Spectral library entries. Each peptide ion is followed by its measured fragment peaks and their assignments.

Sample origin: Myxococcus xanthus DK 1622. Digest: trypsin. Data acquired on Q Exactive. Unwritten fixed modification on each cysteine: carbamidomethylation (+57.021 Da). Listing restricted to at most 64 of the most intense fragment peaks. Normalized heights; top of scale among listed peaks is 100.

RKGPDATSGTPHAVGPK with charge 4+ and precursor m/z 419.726
116.071 / 13
127.087 / 13 int GP-28
129.103 / 81 y1-18
130.086 / 13 y1-17
141.066 / 13 int GT-18
147.113 / 28 y1
149.024 / 100
155.082 / 28 int GP
157.108 / 13
159.077 / 11 int GT
161.092 / 11 int TS-28
162.612 / 10 b3-18(2+)
169.061 / 10
173.092 / 31 int AT
175.119 / 44
186.087 / 11
189.087 / 11 int TS
206.145 / 12
220.143 / 12 b4(2+)
235.119 / 15 int PH
241.664 / 35
244.165 / 42 y2
254.653 / 11
268.176 / 13 b2-17
268.651 / 15 b5-18(2+)
277.656 / 66 b5(2+)
285.202 / 11 b2
299.176 / 34
301.187 / 73 y3
304.679 / 17 y6(2+)
309.167 / 13
319.171 / 11
342.227 / 14 b3
349.701 / 17
353.206 / 92 y7(2+)
354.694 / 16 b7-18(2+)
365.194 / 10 int HAVG
393.207 / 48
394.725 / 14 y8-18(2+)
395.541 / 12
396.530 / 16
398.210 / 12 b8-18(2+)
400.255 / 40 y4
402.540 / 57 b12(3+)
413.556 / 32
415.224 / 32 prec-18(4+)
423.237 / 11 y9-18(2+)
426.219 / 13 b13(3+)
435.727 / 13 b9(2+)
462.246 / 12 int PHAVG
466.751 / 12 y10-18(2+)
471.294 / 82 y5
475.756 / 12 y10(2+)
477.242 / 72 b10-18(2+)
486.250 / 36 b10(2+)
489.279 / 14
526.274 / 12 y11(2+)
536.293 / 9 b5-18
550.296 / 27
554.304 / 48 b5
608.348 / 43 y6
625.342 / 13 b6
705.404 / 97 y7
950.505 / 11 y10
Estimated probability: 99%

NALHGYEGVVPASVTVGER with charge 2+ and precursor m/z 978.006
158.092 / 5 a2
175.119 / 13 y1
186.087 / 22 b2
195.087 / 12 int HG
223.155 / 3 int LH-28
232.140 / 3
251.150 / 4 int LH
299.171 / 14 b3
308.172 / 3 int LHG
316.654 / 2
358.151 / 3 int HGY
361.184 / 9 y3
391.209 / 4
408.233 / 16 a4
419.202 / 3 b4-17
436.228 / 34 b4
476.228 / 3 b5-17
487.196 / 4 int HGYE
493.252 / 27 b5
561.299 / 9 y5
628.320 / 10 a6
643.288 / 4
656.320 / 18 b6
742.352 / 11
747.393 / 4 y7
768.337 / 3 b7-17
785.357 / 23 b7
818.424 / 3
828.919 / 50 y16(2+)
842.374 / 4 b8
913.462 / 5
915.489 / 100 y9
941.446 / 23 b9
960.496 / 4
968.997 / 4 prec-18(2+)
969.483 / 16 prec-17(2+)
969.968 / 4
1014.555 / 39 y10
1023.484 / 4 b10-17
1040.517 / 31 b10
1113.626 / 11 y11
1170.645 / 42 y12
1299.692 / 40 y13
1313.644 / 3
1462.751 / 29 y14
1519.777 / 86 y15
1656.833 / 22 y16
Estimated probability: 99%

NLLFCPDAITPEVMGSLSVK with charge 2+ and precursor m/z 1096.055
165.102 / 8
183.113 / 5
199.180 / 11 int LL-28
200.139 / 39 a2
226.118 / 6
227.175 / 18 int LL
228.134 / 61 b2
243.134 / 7
260.106 / 12
261.158 / 13 int LF
284.124 / 12 int PDA
308.106 / 11 int FC
313.224 / 20 a3
323.207 / 5 b3-18
324.189 / 5 b3-17
327.166 / 6
333.214 / 5 y3
341.218 / 100 b3
352.188 / 6
369.213 / 5
373.118 / 7 int CPD
374.240 / 7
388.164 / 7
397.208 / 7 int PDAI
421.189 / 9 int LFC
444.154 / 10 int CPDA
456.228 / 5
488.287 / 18 b4
498.259 / 8 int PDAIT
535.235 / 9
540.295 / 5
557.231 / 6
558.324 / 10
590.351 / 15 y6
603.295 / 5
620.326 / 7 a5
631.289 / 6 b5-17
648.316 / 9 b5
658.285 / 5
717.416 / 6
721.390 / 16 y7
820.463 / 9 y8
851.497 / 13
913.536 / 38
1026.619 / 6
1027.635 / 8
1028.602 / 5
1046.554 / 66 y10
1048.548 / 7
1147.602 / 49 y11
1254.744 / 6
1260.682 / 16 y12
1331.724 / 15 y13
1446.750 / 5 y14
1470.807 / 8
1471.816 / 8
1525.794 / 7 y15-18
1541.858 / 6
1542.880 / 8
1543.804 / 93 y15
1703.840 / 25 y16
1705.883 / 12
1840.041 / 4
1850.907 / 13 y17
Estimated probability: 90%

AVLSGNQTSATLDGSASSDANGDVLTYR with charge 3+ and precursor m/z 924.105
201.124 / 38 int LS
211.133 / 8
212.066 / 6
242.076 / 8
246.092 / 7
284.197 / 32 b3
338.183 / 46 y2
340.123 / 9
354.204 / 10
355.162 / 8
371.229 / 13 b4
439.230 / 82 y3
453.271 / 13
488.213 / 7
506.756 / 11
507.068 / 35
542.295 / 8 b6
552.312 / 66 y4
563.298 / 11
651.380 / 47 y5
670.344 / 10 b7
697.811 / 8
713.329 / 9
766.407 / 26 y6
823.430 / 70 y7
842.403 / 10
889.981 / 13
901.471 / 100 a10
911.451 / 9 b10-18
929.460 / 11 b10
930.442 / 8
932.457 / 9
937.472 / 69 y8
1008.507 / 66 y9
1011.525 / 10
1012.506 / 32 b11-18
1030.501 / 9
1097.571 / 41
1106.516 / 11 y10-17
1108.544 / 10
1123.539 / 71 y10
1125.572 / 11
1126.547 / 9
1146.562 / 10
1152.619 / 10
1190.098 / 12
1193.543 / 11 y11-17
1210.567 / 69 y11
1233.115 / 9
1258.634 / 13 b13
1267.129 / 10
1279.595 / 10 y12-18
1280.579 / 10 y12-17
1297.599 / 86 y12
1368.638 / 29 y13
1393.757 / 10
1394.621 / 38
1512.691 / 9 y15
1628.721 / 11
Estimated probability: 99%

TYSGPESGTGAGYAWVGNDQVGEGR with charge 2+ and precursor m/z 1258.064
175.119 / 4 y1
227.102 / 16 int PE
232.141 / 33 y2
237.123 / 13 a2
265.120 / 3 b2
274.189 / 3
284.124 / 7 int GPE
314.135 / 9 int PES
343.163 / 3 int DQV
353.146 / 5
361.181 / 3 y3
371.156 / 13 int SGPE
406.163 / 3
418.205 / 51 y4
440.181 / 3
458.188 / 3
517.273 / 16 y5
576.235 / 3
598.247 / 3
617.261 / 8 b6-18
628.304 / 4 y6-17
639.273 / 4
645.239 / 2
645.334 / 37 y6
657.285 / 4
696.296 / 2
726.302 / 3
739.452 / 4
744.320 / 3
760.353 / 12 y7
844.349 / 3
862.354 / 3 b9-18
874.399 / 4 y8
875.390 / 3
914.396 / 3 y9-17
931.425 / 100 y9
946.388 / 4
972.409 / 3
990.403 / 4 b11-18
1008.430 / 3 b11
1017.425 / 3
1030.491 / 54 y10
1045.452 / 3 y21-17(2+)
1053.985 / 3 y21(2+)
1065.445 / 3 b12
1082.475 / 5 y22(2+)
1082.997 / 3
1193.525 / 3
1199.538 / 3 y11-17
1210.500 / 3 b13-18
1216.574 / 52 y11
1287.610 / 41 y12
1450.676 / 21 y13
1451.658 / 7
1507.692 / 47 y14
1578.723 / 11 y15
1630.785 / 8
1631.810 / 3
1635.750 / 37 y16
1736.799 / 11 y17
1737.800 / 13 y17 M+1
1776.813 / 3 y18-17
1793.819 / 32 y18
1880.861 / 21 y19
Estimated probability: 99%

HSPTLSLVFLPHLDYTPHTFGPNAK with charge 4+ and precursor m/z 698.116
197.104 / 18 a2
199.108 / 12 int PT
201.124 / 8 y2-17
207.124 / 12 int PH-28
225.098 / 100 b2
235.119 / 58 int PH
244.093 / 14
286.140 / 27
329.182 / 12
343.161 / 15
348.203 / 9 int LPH
357.177 / 18
359.699 / 11 b7-18(2+)
360.196 / 9
381.213 / 10
399.225 / 10 int SPTL
418.238 / 13 b8(2+)
428.255 / 8
429.249 / 13 y4
463.231 / 12 int PHLD
484.753 / 12 y9(2+)
486.268 / 22 y5
533.265 / 9 y14(3+)
560.319 / 12
565.615 / 21 y15(3+)
598.332 / 11
605.304 / 16 b6-18
623.317 / 10 b6
633.336 / 20 y6
693.613 / 9 prec-18(4+)
693.865 / 12 prec-17(4+)
694.115 / 9 prec-17(4+) M+1
704.886 / 16
718.389 / 19 b7-18
727.341 / 12 int PHLDYT
730.860 / 10 y13(2+)
734.384 / 29 y7
736.399 / 26 b7
754.418 / 20
796.445 / 13
799.391 / 18 y14(2+)
817.459 / 14 b8-18
818.942 / 30
835.467 / 32 b8
838.914 / 14 y15-18(2+)
847.918 / 61 y15(2+)
868.477 / 14
871.430 / 8
904.473 / 8
922.482 / 10
964.528 / 11 b9-18
968.495 / 29 y9
977.995 / 11 y17(2+)
982.534 / 24 b9
990.020 / 9
1028.034 / 10
1069.545 / 8 y10
1095.620 / 10 b10
1124.616 / 14
1127.589 / 9 y20(2+)
1195.654 / 19
1347.634 / 16 y12
1460.718 / 15 y13
1694.837 / 10 y15
Estimated probability: 99%